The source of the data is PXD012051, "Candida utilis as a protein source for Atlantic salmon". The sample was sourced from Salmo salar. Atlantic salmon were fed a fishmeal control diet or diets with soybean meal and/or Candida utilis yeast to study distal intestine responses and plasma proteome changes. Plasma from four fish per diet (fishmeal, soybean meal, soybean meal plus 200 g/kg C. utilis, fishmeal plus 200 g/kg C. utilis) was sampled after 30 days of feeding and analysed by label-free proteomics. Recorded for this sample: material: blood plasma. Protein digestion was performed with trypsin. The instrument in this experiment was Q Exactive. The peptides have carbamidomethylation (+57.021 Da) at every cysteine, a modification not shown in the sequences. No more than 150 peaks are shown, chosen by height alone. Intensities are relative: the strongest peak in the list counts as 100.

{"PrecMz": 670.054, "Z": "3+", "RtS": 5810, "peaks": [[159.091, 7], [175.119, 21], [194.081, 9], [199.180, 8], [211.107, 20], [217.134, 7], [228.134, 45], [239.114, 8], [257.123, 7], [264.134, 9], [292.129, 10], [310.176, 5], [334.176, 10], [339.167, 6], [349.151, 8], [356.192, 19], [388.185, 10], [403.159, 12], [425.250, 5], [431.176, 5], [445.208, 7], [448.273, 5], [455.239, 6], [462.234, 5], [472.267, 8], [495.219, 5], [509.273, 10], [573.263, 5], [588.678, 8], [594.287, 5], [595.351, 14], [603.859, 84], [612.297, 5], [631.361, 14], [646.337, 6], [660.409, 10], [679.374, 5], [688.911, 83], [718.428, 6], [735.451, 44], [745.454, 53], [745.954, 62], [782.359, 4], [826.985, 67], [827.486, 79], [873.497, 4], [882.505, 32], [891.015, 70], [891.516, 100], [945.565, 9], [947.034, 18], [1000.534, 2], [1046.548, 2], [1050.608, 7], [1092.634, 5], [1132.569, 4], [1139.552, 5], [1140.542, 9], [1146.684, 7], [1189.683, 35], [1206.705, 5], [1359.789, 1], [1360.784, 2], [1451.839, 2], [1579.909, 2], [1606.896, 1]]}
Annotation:
- 175.119: y1+ +R
- 735.451: y7+
- 1206.705: y11+
- 603.859: y11++
- 688.911: y13++ +GI
- 745.454: y14++ +L
- 826.985: y15++ +Y
- 891.015: y16++ +Q
- 228.134: b2+ +VQ
- 356.192: b3+ +Q
- 425.250: y4-NH3+
- 718.428: y7-NH3+
- 945.565: y9-NH3+
- 1092.634: y10-NH3+
- 1189.683: y11-NH3+
- 595.351: y11-NH3++
- 1359.789: y13-NH3+
- 882.505: y16-NH3++
- 211.107: b2-NH3+
- 339.167: b3-NH3+
- 257.123: int. QQ
- 264.134: int. QY-CO
- 292.129: int. QY
- 334.176: int. YLG
- 462.234: int. QYLG
- 472.267: int. PFAR
- 745.954: y14++ M+1
- 827.486: y15++ M+1
- 891.516: y16++ M+1
- 1360.784: y13-NH3+ M+1
Proposed peptide: VQQYLGIPFARPPVGPLR (very strong)
Mods: none
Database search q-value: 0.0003
Observed mass: 2007.140 Da
Residues the ladder does not order: V1-Q2, G6-I7, P8-R11, P12-L17